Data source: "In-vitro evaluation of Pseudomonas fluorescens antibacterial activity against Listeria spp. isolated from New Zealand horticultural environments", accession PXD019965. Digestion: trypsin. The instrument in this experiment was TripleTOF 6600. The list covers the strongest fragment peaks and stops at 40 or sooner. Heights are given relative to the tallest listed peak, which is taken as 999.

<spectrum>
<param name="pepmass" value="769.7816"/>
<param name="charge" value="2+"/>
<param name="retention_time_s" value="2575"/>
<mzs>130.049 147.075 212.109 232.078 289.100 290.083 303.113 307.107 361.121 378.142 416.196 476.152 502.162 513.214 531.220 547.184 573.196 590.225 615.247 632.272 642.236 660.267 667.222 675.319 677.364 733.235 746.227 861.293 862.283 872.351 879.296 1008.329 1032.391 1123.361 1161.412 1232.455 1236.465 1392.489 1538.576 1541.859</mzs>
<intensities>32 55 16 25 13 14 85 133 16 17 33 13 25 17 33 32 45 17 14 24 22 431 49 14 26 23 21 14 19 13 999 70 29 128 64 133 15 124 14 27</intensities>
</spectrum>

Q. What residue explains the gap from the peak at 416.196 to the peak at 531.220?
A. Between the peaks lies a gap of 115.024, matching aspartate (D), for which the residue mass is 115.027.

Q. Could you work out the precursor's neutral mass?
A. 1537.549 Da; that is (m/z − 1.00728) times 2.

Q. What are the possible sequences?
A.
- AC(+57.02)AIDEPDC(+57.02)EAC(+57.02)Q (0.99)

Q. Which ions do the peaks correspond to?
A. 130.049 y1-NH3, 147.075 y1, 232.078 b2, 290.083 y2-NH3, 303.113 b3, 307.107 y2, 361.121 y3-NH3, 378.142 y3, 416.196 b4, 502.162 int(EPDC(+57.02)), 513.214 b5-H2O, 531.220 b5, 573.196 int(PDC(+57.02)EA), 632.272 a6, 660.267 b6, 667.222 y5, 861.293 y7-H2O, 862.283 y7-NH3, 872.351 b8, 879.296 y7, 1008.329 y8, 1032.391 b9, 1123.361 y9, 1161.412 b10, 1232.455 b11, 1236.465 y10, 1392.489 b12